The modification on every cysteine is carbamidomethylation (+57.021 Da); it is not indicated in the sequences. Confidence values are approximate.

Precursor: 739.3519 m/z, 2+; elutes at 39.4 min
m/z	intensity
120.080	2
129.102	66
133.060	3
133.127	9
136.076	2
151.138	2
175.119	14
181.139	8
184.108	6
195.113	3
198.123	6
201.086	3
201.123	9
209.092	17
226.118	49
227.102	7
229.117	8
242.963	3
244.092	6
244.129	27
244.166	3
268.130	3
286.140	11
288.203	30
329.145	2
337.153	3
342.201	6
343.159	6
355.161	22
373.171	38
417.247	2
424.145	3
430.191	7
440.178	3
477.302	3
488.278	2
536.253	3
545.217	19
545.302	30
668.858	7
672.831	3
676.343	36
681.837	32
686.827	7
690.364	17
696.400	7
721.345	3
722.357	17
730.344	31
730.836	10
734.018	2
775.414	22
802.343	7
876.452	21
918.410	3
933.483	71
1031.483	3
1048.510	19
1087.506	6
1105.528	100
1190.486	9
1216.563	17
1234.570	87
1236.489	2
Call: DKEGN(+0.98)GTVMGAEIR
Assignment confidence: 90%
Also possible: DKEGN(+0.98)GTVMGAELR (confidence 5%)
The sequence fits with Ile and with Leu.
Modifications: deamidation on N5
Formula: C59H100N18O24S
Calculated mass: 1476.6879 Da
Bonds covered: 13 of 13
Residues whose order the peaks leave open: none
Explained peaks (best match):
y1 175.119
internal AE 201.086
internal TV 201.123
b2-H2O 226.118
b2-NH3 227.102
b2 244.129
y2 288.203
b3-H2O 355.161
b3 373.171
y3 417.247
b4 430.191
y4 488.278
b5 545.217
y5 545.302
y13-H2O++ 672.831
y6 676.343
y13++ 681.837
precursor-H2O++ 730.344
precursor-NH3++ 730.836
y7 775.414
b8 802.343
y8 876.452
y9 933.483
y10-NH3 1031.483
y10 1048.510
y11-H2O 1087.506
y11 1105.528
b12 1190.486
y12-H2O 1216.563
y12 1234.570

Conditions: The biological source of the sample is Homo sapiens. Sample conditions: strain: HCA2-hTert; material: primary fibroblasts; genotype: wild type; treatment: heavy SILAC labeling (13C6 Arg, 13C6 Lys); time: 4 days of labeling; medium: SILAC MEM with 15% dialyzed FBS; setting: confluent quiescent culture; fraction: 2. Precursors were fragmented using HCD.